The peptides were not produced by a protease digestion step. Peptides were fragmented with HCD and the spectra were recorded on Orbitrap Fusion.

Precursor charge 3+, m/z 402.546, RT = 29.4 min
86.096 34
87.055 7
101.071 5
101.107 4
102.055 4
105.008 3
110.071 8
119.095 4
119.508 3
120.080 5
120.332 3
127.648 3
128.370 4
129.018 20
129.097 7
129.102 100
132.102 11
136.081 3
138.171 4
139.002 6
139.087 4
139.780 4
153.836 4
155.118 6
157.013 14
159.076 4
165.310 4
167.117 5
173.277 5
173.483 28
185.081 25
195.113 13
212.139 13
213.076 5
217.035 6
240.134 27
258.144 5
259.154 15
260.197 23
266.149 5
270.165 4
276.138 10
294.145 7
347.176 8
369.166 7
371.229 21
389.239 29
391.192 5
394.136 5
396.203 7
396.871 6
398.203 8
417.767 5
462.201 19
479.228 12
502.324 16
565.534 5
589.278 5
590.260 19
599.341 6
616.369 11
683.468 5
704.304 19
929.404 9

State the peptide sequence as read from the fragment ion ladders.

For precursor m/z 402.546 and charge 3+: neutral mass 1204.616 Da.

y-ion ladder, read starting at the C-terminus, from H2O plus a proton (19.018):
y1 132.102: +113.084 = L/I
y2 260.197: +128.095 = K
y3 389.239: +129.042 = E
y4 502.324: +113.085 = L/I
y5 616.369: +114.045 = N
From the final y ion to the whole peptide (MH+): 589.25 = a gap that this step does not resolve

b-ion series, N-terminus onward, starting at 1.007 (a proton):
b2 276.138: +275.131 = a gap (could be F + Q, or K + M(+15.99), in either order)
b3 347.176: +71.038 = A
b4 462.201: +115.025 = D
b5 590.260: +128.059 = Q
b6 704.304: +114.044 = N

These steps get as far as [275.131 Da]ADQNLEKL, leaving the gaps open. L is written for L/I.

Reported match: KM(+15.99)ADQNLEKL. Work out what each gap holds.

Gap 275.131 -> KM(+15.99) (275.130)
Whole peptide: calculated 1204.612 Da, measured 1204.616.

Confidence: 0.99
Assigned peaks:
Imm-L/I 86.096
Imm-N 87.055
Imm-Q 101.071
a1 101.107
Imm-E 102.055
y1 132.102
b2-CH4SO 212.139
y2 260.197
b2 276.138
b3 347.176
y3-H2O 371.229
y3 389.239
precursor-NH3(3+) 396.871
b4-CH4SO 398.203
b4 462.201
y4 502.324
b5 590.260
y5-NH3 599.341
y5 616.369
b6 704.304
b8-NH3 929.404